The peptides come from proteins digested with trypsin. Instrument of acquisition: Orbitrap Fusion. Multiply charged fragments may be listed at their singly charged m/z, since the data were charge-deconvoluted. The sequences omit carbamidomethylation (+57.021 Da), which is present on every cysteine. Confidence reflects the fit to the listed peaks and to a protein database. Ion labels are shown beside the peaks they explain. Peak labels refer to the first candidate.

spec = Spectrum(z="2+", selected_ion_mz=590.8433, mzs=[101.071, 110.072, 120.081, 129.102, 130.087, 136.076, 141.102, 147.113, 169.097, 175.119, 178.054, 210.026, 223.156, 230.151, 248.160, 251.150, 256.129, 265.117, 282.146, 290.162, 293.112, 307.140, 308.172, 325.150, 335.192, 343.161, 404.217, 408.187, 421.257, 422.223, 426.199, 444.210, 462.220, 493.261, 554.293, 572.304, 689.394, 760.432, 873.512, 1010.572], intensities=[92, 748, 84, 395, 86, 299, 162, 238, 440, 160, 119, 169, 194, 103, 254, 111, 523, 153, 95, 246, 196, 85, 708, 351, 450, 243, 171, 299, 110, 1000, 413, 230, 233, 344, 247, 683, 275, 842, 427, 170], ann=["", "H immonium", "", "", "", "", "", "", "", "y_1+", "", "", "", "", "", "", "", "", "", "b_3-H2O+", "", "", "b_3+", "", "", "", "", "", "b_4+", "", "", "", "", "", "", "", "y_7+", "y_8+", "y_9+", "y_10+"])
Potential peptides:
- GLHIAGSIVGTR: probable, 90%
Modified residues: none
Chemical formula: C51H89N17O15
Intensity explained: 30%
Cleavages seen: 5 of 11
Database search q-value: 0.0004
Precursor neutral mass: 1179.672 Da